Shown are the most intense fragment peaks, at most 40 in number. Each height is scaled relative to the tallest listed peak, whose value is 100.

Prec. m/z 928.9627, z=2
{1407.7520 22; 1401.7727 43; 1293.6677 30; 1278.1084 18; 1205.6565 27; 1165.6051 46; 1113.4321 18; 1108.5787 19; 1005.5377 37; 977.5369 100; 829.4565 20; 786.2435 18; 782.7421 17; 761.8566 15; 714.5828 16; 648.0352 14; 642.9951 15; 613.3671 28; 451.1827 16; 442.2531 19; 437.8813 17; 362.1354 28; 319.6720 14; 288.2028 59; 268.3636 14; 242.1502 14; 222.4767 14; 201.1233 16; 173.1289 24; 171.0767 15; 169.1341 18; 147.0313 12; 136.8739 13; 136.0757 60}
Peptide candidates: {"ESYALQGMPFTTGVISR": "probable"}
Modified residues: none | Error: -1.6 ppm | Intensity explained: 35% | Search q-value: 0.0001 | Taxon: Sparus aurata | Measured neutral mass: 1855.911 Da | Stretches of unproven order: E1-A4, P9-R17
Ion assignments:
{1407.7520 22 ?; 1401.7727 43 ?; 1293.6677 30 y12; 1278.1084 18 ?; 1205.6565 27 ?; 1165.6051 46 y11; 1113.4321 18 ?; 1108.5787 19 y10; 1005.5377 37 ?; 977.5369 100 y9; 829.4565 20 ?; 786.2435 18 ?; 782.7421 17 ?; 761.8566 15 ?; 714.5828 16 ?; 648.0352 14 ?; 642.9951 15 ?; 613.3671 28 ?; 451.1827 16 b4; 442.2531 19 ?; 437.8813 17 ?; 362.1354 28 b3-H2O; 319.6720 14 ?; 288.2028 59 ?; 268.3636 14 ?; 242.1502 14 ?; 222.4767 14 ?; 201.1233 16 ?; 173.1289 24 ?; 171.0767 15 ?; 169.1341 18 ?; 147.0313 12 ?; 136.8739 13 ?; 136.0757 60 Y immonium}

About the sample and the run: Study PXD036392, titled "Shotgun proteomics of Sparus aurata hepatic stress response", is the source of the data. Sample origin: Sparus aurata. Experimental condition: material: liver; trial: overcrowding; time: 54 days. Enzymatic digestion was performed using trypsin. What were the spectra measured on? Q Exactive.